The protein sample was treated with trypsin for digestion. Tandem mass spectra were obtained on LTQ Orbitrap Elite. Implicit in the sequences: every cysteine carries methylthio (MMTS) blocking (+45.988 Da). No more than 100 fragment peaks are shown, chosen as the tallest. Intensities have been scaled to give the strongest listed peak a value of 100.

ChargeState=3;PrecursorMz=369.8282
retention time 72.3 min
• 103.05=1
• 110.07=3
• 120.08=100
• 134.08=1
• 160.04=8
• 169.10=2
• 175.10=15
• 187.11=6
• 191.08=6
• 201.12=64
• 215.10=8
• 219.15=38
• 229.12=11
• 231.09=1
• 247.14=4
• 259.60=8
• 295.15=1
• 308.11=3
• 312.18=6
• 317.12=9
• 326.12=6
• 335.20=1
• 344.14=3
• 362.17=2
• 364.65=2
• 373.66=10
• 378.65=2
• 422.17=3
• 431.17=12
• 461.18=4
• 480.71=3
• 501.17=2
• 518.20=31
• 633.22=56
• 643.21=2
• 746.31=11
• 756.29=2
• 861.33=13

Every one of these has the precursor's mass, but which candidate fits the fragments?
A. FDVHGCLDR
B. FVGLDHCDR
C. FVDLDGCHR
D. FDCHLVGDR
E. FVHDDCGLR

Option C, FVDLDGCHR. Compare the matched b and y ions: 4 for A, 4 for B, 13 for C, 1 for D and 4 for E.

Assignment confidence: very strong, 99%
Matched peaks: F immonium = 120.08, int DL-CO = 201.12, y5 = 633.22, a2 = 219.15, y4 = 518.20, y7 = 861.33, y7++ = 431.17, int DL = 229.12, y6 = 746.31, y6++ = 373.66, y5++ = 317.12, int VD = 215.10, y4++ = 259.60, y2 = 312.18, y3 = 461.18, b2 = 247.14, y5-H2O++ = 308.11, y8++ = 480.71, H immonium = 110.07, y7-H2O++ = 422.17, y6-H2O++ = 364.65, y4-NH3 = 501.17, y3++ = 231.09, y2-NH3 = 295.15